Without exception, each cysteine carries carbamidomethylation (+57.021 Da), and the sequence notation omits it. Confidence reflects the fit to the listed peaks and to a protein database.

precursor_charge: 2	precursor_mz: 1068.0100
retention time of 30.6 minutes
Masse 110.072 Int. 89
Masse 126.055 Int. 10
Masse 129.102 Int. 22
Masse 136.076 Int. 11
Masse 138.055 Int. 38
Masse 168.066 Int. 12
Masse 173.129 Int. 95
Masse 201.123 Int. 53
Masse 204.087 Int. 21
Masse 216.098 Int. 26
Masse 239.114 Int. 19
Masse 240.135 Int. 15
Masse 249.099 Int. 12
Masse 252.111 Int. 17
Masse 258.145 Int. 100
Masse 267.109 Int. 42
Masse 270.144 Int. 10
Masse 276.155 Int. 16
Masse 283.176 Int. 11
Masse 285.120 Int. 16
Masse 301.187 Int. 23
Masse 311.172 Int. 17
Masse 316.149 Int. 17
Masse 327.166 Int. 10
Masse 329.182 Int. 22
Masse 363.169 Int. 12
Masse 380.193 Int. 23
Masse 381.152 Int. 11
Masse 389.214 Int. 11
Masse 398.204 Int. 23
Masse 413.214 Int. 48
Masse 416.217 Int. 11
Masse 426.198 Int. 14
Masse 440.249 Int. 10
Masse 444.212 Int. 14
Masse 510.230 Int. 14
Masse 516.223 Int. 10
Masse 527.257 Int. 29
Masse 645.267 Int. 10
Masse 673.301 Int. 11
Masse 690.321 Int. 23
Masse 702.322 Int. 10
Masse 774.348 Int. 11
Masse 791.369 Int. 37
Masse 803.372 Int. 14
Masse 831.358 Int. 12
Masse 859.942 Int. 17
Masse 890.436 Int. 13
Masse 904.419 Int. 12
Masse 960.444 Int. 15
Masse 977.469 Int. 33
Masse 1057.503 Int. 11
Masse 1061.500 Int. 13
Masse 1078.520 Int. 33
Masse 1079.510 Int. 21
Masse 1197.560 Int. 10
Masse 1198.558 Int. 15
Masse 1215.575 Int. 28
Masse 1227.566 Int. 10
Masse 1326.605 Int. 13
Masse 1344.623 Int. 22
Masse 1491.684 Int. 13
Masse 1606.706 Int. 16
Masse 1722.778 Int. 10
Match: SIGASIDFEHTSVTYNHEK
Confidence: 99%
Modified residues: none; Molecular formula: C93H139N25O33; Cleavages seen: 15 of 18; Protein match: SUN domain-containing protein 5 (SUN5, Q8TC36); Position in protein: 203-221; Taxon: Homo sapiens; Order not shown by the fragments: S1-I2, F8-E9, E18-K19
Assignments: 258.145 (b3), 173.129 (a2), 110.072 (immonium H), 201.123 (b2), 413.214 (y3), 267.109 (internal EH), 791.369 (y6), 1078.520 (y9), 977.469 (y8), 527.257 (y4), 1215.575 (y10), 216.098 (internal GAS), 398.204 (b5-H2O), 690.321 (y5), 301.187 (a4), 129.102 (y1-H2O), 329.182 (b4), 239.114 (internal HT), 311.172 (b4-H2O), 316.149 (internal SID), 252.111 (internal NH), 276.155 (y2), 1606.706 (y13), 1198.558 (y10-NH3), 240.135 (b3-H2O), 960.444 (y8-NH3), 510.230 (y4-NH3), 1491.684 (y12), 1061.500 (y9-NH3), 1326.605 (y11-H2O), 890.436 (y7), 249.099 (internal EH-H2O), 774.348 (y6-NH3), 416.217 (b5), 1057.503 (b10), 136.076 (immonium Y), 673.301 (y5-NH3), 381.152 (internal NHE), 1197.560 (y10-H2O), 1227.566 (b12-H2O), 516.223 (internal TYNH)

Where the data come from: The sample originates from Homo sapiens. Sample conditions: material: ejaculated spermatozoa. Protease: trypsin. Ions fragmented via HCD.